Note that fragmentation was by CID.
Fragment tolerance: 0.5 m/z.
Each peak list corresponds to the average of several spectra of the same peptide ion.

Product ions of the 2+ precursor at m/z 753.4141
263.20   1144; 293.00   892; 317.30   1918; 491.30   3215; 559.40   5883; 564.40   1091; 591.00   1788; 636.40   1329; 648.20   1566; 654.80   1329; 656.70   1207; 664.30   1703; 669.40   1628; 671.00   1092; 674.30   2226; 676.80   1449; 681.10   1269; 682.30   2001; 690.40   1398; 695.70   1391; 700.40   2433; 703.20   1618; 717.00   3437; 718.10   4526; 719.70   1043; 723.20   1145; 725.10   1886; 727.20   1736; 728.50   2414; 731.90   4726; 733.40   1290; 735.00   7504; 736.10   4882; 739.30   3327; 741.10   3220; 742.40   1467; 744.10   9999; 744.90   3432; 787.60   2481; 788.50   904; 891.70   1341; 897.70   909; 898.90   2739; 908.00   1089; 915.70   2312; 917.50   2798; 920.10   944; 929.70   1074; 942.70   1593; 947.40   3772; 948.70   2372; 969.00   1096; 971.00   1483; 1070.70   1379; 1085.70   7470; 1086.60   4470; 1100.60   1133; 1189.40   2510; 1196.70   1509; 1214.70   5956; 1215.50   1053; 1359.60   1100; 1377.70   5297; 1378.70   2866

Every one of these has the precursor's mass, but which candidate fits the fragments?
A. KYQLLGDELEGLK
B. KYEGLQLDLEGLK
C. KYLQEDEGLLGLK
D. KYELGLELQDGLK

B (KYEGLQLDLEGLK). Matching b and y ions: 9 for A, 13 for B, 5 for C and 8 for D.

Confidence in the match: 99%
Marked peaks: 317.30 -> y3, 559.40 -> y5, 674.30 -> y6, 787.60 -> y7, 915.70 -> y8, 1085.70 -> y10, 1214.70 -> y11, 1377.70 -> y12, 947.40 -> b8, 1196.70 -> y11-18, 744.10 -> p-18^2+, 788.50 -> y7 iso1, 1086.60 -> y10 iso1, 1215.50 -> y11 iso1, 1378.70 -> y12 iso1